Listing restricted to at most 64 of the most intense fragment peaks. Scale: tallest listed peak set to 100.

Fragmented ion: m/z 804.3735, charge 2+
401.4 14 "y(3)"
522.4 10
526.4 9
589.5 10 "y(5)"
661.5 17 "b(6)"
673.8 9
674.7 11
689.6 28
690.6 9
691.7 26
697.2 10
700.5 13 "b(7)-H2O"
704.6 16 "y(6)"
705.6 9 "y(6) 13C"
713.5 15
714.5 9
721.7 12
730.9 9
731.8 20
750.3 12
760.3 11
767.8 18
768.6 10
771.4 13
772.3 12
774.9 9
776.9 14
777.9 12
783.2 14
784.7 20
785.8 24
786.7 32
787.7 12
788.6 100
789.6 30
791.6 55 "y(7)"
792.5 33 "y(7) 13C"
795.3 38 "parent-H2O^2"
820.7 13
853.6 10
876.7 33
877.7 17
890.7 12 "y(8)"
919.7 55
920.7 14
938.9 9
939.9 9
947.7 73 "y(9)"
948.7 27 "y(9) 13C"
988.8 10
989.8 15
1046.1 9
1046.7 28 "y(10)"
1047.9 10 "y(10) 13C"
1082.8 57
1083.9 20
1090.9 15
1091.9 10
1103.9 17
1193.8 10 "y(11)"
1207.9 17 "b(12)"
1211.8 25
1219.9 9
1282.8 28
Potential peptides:
1. EGIDFVGVSDGMPER | 99%
Modified residues: none
Precursor error: +1.7 ppm
Bond coverage: 8 of 14
Order not fixed by the main ion series: E1-D4, G11-M12, P13-R15

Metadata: The sample is from Selaginella moellendorffii. Enzymatic digestion was performed using trypsin. The instrument was Orbitrap Fusion Lumos. The fragment scans are low resolution (about ±0.5 m/z).